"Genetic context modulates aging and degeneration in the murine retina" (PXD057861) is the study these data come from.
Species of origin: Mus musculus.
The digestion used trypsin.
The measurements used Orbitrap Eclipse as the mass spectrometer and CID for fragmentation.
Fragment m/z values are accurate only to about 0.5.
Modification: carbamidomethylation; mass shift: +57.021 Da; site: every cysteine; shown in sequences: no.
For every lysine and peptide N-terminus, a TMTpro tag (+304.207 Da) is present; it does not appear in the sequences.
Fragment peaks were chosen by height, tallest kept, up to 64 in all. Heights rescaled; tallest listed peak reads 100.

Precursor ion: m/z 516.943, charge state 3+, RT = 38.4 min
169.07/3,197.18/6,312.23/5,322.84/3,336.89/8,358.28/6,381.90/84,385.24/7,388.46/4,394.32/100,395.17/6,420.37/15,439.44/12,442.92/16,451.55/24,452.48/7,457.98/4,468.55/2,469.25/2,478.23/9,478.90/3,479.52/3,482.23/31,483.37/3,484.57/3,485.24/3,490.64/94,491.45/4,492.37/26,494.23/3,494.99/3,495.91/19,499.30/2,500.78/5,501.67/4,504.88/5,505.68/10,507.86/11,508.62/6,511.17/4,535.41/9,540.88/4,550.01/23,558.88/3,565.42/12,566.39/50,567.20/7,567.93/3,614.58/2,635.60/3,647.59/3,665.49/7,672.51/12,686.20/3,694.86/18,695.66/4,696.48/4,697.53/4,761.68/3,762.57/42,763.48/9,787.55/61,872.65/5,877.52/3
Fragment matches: 451.55 y1, 566.39 y2, 665.49 y3, 762.57 y4, 381.90 y4^2, 877.52 y5, 439.44 y5^2, 507.86 y6^2, 565.42 y7^2, 420.37 b1, 535.41 b2, 672.51 b3, 336.89 b3^2, 787.55 b4, 394.32 b4^2, 442.92 b5^2, 492.37 b6^2, 550.01 b7^2, 647.59 y3-18, 452.48 y1 isotope, 567.20 y2 isotope, 763.48 y4 isotope
ID: DDHDPVDK 99%
Modified residues: only the fixed ones | Bond coverage: 7 of 7 | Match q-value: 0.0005 | Protein: Heterogeneous nuclear ribonucleoproteins A2/B1 (Hnrnpa2b1, O88569) | Location: 161-168 | Protein's organism: Mus musculus | Peptide ends: one end was not made by the enzyme | Order not shown by the fragments: none